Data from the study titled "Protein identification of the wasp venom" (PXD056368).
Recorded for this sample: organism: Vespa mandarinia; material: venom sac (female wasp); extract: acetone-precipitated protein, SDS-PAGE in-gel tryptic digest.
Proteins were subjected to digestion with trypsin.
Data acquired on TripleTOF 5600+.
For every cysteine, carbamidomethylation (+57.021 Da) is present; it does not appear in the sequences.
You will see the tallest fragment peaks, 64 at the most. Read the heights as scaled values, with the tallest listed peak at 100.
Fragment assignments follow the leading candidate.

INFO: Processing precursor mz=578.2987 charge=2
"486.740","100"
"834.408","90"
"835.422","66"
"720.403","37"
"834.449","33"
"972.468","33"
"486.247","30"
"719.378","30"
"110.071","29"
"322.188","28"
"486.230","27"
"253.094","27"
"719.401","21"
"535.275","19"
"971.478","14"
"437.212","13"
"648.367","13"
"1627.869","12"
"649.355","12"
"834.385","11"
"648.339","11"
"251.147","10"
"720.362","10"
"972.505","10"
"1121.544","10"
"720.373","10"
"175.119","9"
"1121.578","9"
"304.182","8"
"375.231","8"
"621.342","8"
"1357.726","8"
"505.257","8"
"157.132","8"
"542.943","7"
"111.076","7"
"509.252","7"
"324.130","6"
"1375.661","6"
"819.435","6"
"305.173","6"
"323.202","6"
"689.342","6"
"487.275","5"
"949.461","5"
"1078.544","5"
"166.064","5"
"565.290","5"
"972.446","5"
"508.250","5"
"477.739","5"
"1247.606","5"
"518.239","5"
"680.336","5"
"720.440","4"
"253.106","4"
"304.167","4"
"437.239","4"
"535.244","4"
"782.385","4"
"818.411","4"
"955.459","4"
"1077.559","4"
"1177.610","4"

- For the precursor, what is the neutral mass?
  By the relation M = (m/z − 1.00728) × 2, M is 1154.583 Da.

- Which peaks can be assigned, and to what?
  175.119 [y(1)]; 375.231 [y(3)]; 535.275 [y(4)]; 648.339 [y(5)]; 719.378 [y(6)]; 834.408 [y(7)]; 971.478 [y(8)]; 486.247 [y(8)(2+)]; 322.188 [b(3)]; 437.212 [b(4)]; 508.250 [b(5)]; 621.342 [b(6)]; 518.239 [y(4)-NH3]; 304.182 [b(3)-H2O]; 157.132 [a(2)]; 324.130 [int(HDA)]; 110.071 [imm H]; 111.076 [imm H 13C]

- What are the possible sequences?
  AIHDALCTVR
Assignment confidence: almost certain

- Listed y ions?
  y1, y3, y4, y5, y6, y7 and y8.

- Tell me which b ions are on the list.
  b3, b4, b5 and b6.

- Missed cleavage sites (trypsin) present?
  Count: 0.